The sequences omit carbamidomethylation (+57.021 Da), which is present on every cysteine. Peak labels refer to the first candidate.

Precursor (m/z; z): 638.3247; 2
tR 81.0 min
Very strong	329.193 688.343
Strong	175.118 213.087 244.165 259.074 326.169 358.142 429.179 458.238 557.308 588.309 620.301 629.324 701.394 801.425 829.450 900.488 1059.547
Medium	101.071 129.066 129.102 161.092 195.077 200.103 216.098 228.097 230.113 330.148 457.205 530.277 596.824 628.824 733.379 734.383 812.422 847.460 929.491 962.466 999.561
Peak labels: y6+ 688.343; y3+ 329.193; b6+ 588.309; y7+ 801.425; y1+ 175.118; y4+ 458.238; y5+ 557.308; p-H2O++ 629.324; internal VEP 326.169; y8+ 929.491; Imm-Q 101.071; b3-H2O+ 228.097; b5-H2O+ 457.205; a2+ 161.092
Peptide: TSGTQIMVEPGR, 99%
Elemental formula: C52H90N16O19S | Theoretical neutral mass: 1274.6289 Da | Precursor error: +4.7 ppm | Bond coverage: 7 of 11 | Termini: one end was not made by the enzyme | Residues whose order the peaks leave open: T1-T4, P10-G11

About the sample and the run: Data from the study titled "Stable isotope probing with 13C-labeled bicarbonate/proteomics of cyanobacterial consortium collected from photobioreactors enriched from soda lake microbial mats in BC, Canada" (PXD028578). Recorded for this sample: organism: cyanobacterial consortium (Candidatus Phormidium alkaliphilum with heterotrophic bacteria); material: cell pellet; treatment: 13C-bicarbonate (2% 13C); setting: stirred photobioreactor, 16:8 h light:dark. The proteins were cleaved with trypsin. The measurements used Q Exactive as the mass spectrometer and HCD for fragmentation.